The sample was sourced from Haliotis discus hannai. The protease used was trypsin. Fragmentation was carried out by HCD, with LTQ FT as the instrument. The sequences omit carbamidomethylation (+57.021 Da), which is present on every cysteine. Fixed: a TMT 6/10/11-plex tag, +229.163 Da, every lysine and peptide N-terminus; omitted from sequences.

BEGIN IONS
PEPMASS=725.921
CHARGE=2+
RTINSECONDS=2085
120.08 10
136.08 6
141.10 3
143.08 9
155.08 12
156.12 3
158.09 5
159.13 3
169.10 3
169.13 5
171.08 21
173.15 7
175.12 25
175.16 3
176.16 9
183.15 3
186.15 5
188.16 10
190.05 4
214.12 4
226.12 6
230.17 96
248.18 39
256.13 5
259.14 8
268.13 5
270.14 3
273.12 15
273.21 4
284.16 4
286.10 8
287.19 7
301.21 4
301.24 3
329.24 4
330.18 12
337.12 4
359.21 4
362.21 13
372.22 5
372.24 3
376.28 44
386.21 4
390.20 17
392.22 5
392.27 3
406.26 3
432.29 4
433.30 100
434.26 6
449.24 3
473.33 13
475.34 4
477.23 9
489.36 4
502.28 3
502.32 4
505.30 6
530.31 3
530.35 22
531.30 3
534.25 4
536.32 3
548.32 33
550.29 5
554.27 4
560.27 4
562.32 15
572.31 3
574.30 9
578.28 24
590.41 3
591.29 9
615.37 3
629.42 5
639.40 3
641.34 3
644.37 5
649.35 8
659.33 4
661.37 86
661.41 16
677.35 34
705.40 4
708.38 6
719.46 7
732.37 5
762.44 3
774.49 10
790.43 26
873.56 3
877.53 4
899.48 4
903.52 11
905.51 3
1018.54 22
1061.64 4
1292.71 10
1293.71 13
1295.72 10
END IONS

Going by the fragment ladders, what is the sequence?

Given a precursor m/z of 725.921 and a charge of 2+, the neutral mass equals 1449.827 Da.

y ladder (C-terminus first), start = water + proton (19.018):
y1 376.28: +357.26 = K(+229.16)
y2 433.30: +57.02 = G
y3 548.32: +115.02 = a gap consistent with D
y4 661.41: +113.09 = L/I
y5 774.49: +113.08 = L/I
y6 873.56: +99.07 = V
y8 1061.64: +188.08 = a gap (could be G + M, or S + T, in either order)
Spacing between the final y ion and MH+: 389.19 = C(+57.02) with the terminal +229.16

b ladder (N-terminus first), start = proton (1.007):
b1 390.20: +389.19 = C(+57.02) with the terminal +229.16
b2 477.23: +87.03 = S
b3 578.28: +101.05 = T
b4 677.35: +99.07 = V
b5 790.43: +113.08 = L/I
b6 903.52: +113.09 = L/I
b7 1018.54: +115.02 = a gap consistent with D
From the final b ion to the whole peptide (MH+ minus water): 414.28 = a gap (could be G + K(+229.16), in either order)

So far the sequence reads CSTVLL[gap 115.02]GK, with masses in place of the unread parts. I and L are not distinguished.

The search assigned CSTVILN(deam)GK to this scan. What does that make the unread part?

Gap 115.02 -> N(deam) (115.027)
Calculated mass 1449.827 Da; observed 1449.827 Da.

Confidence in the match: 99%
Annotated peaks:
ion	m/z
y2	433.30
whole tag	230.17
y1	376.28
b4	677.35
y3	548.32
b5	790.43
b3	578.28
b7	1018.54
b1	390.20
y4	661.41
a1	362.21
b6	903.52
y5	774.49
b2	477.23
a4	649.35
a3	550.29
y8	1061.64
b3-H2O	560.27
b4-H2O	659.33
a2	449.24
y6	873.56
y3-NH3	531.30
a5	762.44
y3-H2O	530.31